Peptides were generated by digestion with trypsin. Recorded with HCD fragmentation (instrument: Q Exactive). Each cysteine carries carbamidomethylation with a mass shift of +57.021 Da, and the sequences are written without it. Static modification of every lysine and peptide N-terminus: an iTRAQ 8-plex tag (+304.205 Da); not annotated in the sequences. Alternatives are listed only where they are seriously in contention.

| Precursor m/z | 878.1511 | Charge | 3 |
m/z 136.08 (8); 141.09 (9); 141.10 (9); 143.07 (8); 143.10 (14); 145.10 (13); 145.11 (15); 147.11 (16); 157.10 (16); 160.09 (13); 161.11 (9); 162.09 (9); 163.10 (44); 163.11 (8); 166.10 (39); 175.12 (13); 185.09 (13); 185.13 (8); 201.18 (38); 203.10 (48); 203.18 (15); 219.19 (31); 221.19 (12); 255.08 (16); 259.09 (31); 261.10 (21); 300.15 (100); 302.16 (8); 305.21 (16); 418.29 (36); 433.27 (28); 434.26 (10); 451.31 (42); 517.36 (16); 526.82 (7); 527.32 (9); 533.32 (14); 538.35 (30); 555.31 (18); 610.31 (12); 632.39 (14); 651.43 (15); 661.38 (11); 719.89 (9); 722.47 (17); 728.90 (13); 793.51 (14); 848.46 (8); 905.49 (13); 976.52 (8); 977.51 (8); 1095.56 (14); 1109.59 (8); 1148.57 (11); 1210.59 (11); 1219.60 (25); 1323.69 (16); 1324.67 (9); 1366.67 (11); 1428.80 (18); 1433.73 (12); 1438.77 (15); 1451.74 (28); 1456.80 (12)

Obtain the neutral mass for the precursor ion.
Computed: 2631.431 Da. Method: (m/z − 1.00728) × 3.

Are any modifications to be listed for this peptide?
Yes, it bears deamidation on N5.

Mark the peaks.
whole tag 305.21
b1 418.29
y1 451.31
b2 517.36
y2 538.35
b3 632.39
y3 651.43
y4 722.47
y5 793.51
b5 848.46
b6 905.49
b7 976.52
b9 1148.57
b10 1219.60
b11 1366.67

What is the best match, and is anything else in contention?
IVDTN(deam)GAGDAFVGGFLAALSK
Est. probability: 98%

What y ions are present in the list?
y1, y2, y3, y4 and y5.